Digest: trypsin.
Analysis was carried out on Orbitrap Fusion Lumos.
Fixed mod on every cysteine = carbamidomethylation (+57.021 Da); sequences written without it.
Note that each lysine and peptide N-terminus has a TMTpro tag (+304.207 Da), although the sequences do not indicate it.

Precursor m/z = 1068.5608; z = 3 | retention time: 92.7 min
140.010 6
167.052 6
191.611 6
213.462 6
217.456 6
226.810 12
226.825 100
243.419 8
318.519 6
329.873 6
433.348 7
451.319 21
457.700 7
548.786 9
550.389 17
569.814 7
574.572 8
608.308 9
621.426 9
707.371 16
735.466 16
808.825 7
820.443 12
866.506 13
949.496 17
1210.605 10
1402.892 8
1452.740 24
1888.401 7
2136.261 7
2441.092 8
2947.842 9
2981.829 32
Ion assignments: 451.319 y1 +K | 550.389 y2 +V | 621.426 y3 +A | 735.466 y4 +N | 866.506 y5 +M | 608.308 b3 +GMD | 707.371 b4 +V | 949.496 b6 +LE | 1210.605 b9 +FGG | 1452.740 b11 +IE
Suggested sequence: GMDVLEFGGIEPNPAYETLMNAVK [highly likely]
Chemical formula: C131[13C]14H229N29[15N]4O43S2 | Theoretical neutral mass: 3202.6540 Da | Mass error: +2.1 ppm